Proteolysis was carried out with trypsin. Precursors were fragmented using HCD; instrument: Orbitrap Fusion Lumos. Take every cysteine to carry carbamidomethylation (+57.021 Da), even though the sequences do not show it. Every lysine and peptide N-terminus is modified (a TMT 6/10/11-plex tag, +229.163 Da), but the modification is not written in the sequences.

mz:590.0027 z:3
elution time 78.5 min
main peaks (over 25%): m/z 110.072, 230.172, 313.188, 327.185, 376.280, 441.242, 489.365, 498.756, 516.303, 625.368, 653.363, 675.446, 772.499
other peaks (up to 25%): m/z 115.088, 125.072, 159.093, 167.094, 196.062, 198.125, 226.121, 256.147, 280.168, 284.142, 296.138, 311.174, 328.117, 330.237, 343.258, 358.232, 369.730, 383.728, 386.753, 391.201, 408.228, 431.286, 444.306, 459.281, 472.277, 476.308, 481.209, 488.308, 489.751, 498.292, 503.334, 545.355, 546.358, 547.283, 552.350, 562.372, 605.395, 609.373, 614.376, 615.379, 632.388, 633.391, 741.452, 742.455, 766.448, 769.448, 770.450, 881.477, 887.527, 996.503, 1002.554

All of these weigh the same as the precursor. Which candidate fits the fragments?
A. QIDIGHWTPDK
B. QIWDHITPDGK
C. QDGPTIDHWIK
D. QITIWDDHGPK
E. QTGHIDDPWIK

E fits best.

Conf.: firm
Fragment annotation: 110.072 imm. H, 159.093 imm. W, 230.172 whole tag, 256.147 internal PW-CO, 284.142 internal PW, 296.138 internal TGH, 327.185 b4²⁺, 328.117 internal DDP, 330.237 a1, 358.232 b1, 376.280 y1, 383.728 b5²⁺, 386.753 y4²⁺, 431.286 a2, 441.242 b6²⁺, 459.281 b2, 481.209 internal HIDD, 488.308 a3, 489.365 y2, 489.751 b7-H2O²⁺, 498.292 b3-H2O, 498.756 b7²⁺, 516.303 b3, 547.283 b8²⁺, 625.368 a4, 653.363 b4, 675.446 y3, 766.448 b5, 772.499 y4, 881.477 b6, 887.527 y5, 996.503 b7, 1002.554 y6